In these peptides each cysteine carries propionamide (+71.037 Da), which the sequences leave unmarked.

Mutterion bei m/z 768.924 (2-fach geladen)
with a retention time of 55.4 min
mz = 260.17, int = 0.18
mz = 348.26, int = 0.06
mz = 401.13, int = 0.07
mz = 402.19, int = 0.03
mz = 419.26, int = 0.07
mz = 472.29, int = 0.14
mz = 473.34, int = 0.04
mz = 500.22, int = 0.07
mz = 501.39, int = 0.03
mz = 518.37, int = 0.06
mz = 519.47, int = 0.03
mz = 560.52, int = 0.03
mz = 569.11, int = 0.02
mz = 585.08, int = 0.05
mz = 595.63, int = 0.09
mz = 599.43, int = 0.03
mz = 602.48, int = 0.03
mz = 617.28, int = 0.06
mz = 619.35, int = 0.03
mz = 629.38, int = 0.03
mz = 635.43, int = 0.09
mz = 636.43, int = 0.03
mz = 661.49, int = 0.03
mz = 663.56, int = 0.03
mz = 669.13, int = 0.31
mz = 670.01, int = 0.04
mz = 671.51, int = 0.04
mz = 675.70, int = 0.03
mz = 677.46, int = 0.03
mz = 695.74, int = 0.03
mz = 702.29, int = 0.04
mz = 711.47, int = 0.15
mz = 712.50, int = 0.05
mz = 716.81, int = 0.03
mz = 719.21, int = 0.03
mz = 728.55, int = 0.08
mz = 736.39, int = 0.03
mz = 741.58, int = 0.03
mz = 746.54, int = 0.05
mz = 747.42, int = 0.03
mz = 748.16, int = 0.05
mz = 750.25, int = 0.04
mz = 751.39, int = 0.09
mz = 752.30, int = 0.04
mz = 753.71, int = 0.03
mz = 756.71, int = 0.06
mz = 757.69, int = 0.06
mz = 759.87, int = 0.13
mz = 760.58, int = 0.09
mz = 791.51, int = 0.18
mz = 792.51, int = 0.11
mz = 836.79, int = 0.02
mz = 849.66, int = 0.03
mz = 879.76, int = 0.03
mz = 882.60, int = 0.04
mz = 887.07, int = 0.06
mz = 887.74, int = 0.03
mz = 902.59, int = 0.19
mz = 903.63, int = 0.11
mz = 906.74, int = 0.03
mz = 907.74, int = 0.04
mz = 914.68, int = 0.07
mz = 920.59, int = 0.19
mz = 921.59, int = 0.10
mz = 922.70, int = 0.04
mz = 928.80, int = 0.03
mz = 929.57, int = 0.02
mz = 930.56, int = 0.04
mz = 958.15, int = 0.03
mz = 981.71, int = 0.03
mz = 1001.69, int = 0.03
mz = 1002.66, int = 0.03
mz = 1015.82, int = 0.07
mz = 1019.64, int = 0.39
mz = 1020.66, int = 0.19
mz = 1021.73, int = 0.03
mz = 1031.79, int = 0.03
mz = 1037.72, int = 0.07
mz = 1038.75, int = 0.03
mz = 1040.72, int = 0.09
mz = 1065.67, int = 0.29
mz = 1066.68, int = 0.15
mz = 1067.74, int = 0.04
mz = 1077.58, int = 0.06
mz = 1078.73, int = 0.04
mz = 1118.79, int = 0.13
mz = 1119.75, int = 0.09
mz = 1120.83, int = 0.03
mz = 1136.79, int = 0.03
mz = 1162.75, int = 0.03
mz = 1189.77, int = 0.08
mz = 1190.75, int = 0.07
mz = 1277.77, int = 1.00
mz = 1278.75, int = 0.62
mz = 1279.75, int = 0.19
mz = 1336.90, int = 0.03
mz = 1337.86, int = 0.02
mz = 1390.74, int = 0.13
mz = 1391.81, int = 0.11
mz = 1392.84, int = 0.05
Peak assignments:
260.17	y2
472.29	y4
635.43	y5
791.51	y6
920.59	y7
1019.64	y8
1118.79	y9
1189.77	y10
595.63	y10^2
1336.90	y11
669.13	y11^2
348.26	b3
419.26	b4
518.37	b5
746.54	b7
902.59	b8
1065.67	b9
1162.75	b10
1277.77	b11
1390.74	b12
1001.69	y8-H2O
599.43	b6-H2O
728.55	b7-H2O
759.87	parent-H2O^2
473.34	y4 iso1
519.47	b5 iso1
636.43	y5 iso1
747.42	b7 iso1
792.51	y6 iso1
903.63	b8 iso1
921.59	y7 iso1
1020.66	y8 iso1
1066.68	b9 iso1
1119.75	y9 iso1
1190.75	y10 iso1
1278.75	b11 iso1
1337.86	y11 iso1
1391.81	b12 iso1
Rank 1: SLFAVVERYPDLK
ID confidence: very high
Modifications: none
Formula: C72H113N17O20
Calculated mass: 1535.8348 Da
Intensity explained: 67%
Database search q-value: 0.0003
Precursor neutral mass: 1535.833 Da

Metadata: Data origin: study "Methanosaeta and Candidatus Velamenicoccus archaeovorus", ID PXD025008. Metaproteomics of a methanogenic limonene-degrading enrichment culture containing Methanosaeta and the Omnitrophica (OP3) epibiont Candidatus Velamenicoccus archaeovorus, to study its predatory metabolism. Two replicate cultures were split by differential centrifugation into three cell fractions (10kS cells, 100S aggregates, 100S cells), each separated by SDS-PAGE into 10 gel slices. The sample: run type: fraction series; organism: Methanosaeta and Candidatus Velamenicoccus archaeovorus (enrichment culture); material: cells; medium: methanogenic medium with limonene as carbon source; fraction: gel slice 10. Protease for the digest: trypsin. Mass spectrometer: LTQ Orbitrap Velos. Fragmentation method: CID. Fragments were measured at unit resolution, so match them within 0.5 m/z.